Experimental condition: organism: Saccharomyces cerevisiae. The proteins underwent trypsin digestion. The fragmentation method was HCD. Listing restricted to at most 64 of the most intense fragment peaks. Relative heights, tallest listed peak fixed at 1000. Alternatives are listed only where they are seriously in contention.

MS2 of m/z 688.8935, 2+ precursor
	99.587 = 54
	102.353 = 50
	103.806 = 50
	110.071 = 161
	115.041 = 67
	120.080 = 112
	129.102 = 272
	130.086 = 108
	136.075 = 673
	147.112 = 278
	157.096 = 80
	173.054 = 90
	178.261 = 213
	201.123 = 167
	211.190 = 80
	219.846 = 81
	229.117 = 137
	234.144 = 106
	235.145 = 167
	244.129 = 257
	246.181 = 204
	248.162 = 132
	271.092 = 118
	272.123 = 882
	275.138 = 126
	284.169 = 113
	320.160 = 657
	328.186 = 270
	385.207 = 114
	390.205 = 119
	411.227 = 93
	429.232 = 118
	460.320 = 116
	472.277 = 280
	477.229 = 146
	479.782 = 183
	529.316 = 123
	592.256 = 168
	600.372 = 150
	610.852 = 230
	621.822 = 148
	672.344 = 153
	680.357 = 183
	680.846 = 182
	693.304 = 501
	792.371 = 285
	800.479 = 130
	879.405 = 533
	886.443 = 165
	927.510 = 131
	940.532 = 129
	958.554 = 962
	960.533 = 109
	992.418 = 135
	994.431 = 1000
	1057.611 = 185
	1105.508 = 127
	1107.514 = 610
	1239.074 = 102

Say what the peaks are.
mz,ion
147.112,y1
246.181,y2
472.277,y4
600.372,y5
800.479,y7
958.554,y9
479.782,y9++
1057.611,y10
529.316,y10++
610.852,y11++
157.096,b2
320.160,b3
130.086,y1-NH3
940.532,y9-H2O
129.102,a2
136.075,imm Y

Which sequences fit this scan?
* GVYVGTLSKPEVK	high, 99%

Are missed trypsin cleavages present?
No missed cleavages.